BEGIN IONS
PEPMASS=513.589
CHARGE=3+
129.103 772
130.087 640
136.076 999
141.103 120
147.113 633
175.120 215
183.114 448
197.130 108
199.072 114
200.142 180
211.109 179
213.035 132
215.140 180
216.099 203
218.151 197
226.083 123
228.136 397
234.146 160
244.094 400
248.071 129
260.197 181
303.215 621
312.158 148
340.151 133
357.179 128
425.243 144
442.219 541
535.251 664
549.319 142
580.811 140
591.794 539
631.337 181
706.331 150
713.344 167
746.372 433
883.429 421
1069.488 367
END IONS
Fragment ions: 129.103: y_1-H2O+; 130.087: y_1-NH3+; 147.113: y_1+; 200.142: a_2+; 211.109: b_2-NH3+; 216.099: NE-CO internal; 226.083: NE-H2O internal; 228.136: b_2+; 244.094: NE internal; 260.197: y_2+; 340.151: b_3-NH3+; 357.179: b_3+; 442.219: y_7++; 535.251: y_9++; 591.794: y_10++; 631.337: y_5+; 713.344: y_12++; 746.372: y_6+; 883.429: y_7+; 1069.488: y_9+
Peptide matches:
#1 LNELGEHDNEQLK, confident, 99%
Mods: none
Formula: C64H103N19O25
Calculated monoisotopic mass: 1537.7372 Da
Explained intensity: 64%
Bond coverage: 9 of 12

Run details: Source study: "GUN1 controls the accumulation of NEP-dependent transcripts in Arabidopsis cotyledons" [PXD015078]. The analysed material came from Arabidopsis thaliana. Conditions of this sample: strain: Col-0; genotype: wild type; material: seedlings (cotyledons); treatment: lincomycin; time: 6 days after sowing; extract: soluble protein fraction. Digestion protease: trypsin. Run on Q Exactive.